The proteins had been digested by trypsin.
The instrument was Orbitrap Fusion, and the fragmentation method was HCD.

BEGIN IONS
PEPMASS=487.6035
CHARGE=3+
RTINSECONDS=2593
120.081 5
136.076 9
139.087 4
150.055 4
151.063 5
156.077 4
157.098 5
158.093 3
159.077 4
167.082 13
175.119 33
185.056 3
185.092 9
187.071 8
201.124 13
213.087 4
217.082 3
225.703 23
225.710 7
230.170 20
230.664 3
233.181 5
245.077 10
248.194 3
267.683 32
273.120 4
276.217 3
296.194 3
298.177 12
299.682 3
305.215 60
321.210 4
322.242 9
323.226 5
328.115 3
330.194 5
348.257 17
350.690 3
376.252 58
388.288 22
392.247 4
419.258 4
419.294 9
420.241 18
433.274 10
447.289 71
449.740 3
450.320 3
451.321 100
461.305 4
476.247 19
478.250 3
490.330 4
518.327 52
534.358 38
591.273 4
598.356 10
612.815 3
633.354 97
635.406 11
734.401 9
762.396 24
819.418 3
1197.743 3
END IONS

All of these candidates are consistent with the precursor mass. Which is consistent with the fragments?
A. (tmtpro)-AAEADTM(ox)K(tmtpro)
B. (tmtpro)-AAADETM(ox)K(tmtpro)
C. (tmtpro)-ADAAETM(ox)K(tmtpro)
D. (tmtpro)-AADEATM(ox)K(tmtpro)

B - (tmtpro)-AAADETM(ox)K(tmtpro). The b and y ion matches total 6 for A, 8 for B, 6 for C and 6 for D.

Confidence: confident, 99%
Ions assigned: int(AD-CO) (159.08), int(AD) (187.07), int(DE-CO) (217.08), int(DE) (245.08), y2-CH4SO 2+ (267.68), y2 2+ (299.68), tag ion (305.22), a1 (348.26), b1 (376.25), a2 (419.29), b2 (447.29), y1 (451.32), a3 (490.33), b3 (518.33), y2-CH4SO (534.36), y2 (598.36), b4 (633.35), y3-CH4SO (635.41), a5 (734.40), b5 (762.40)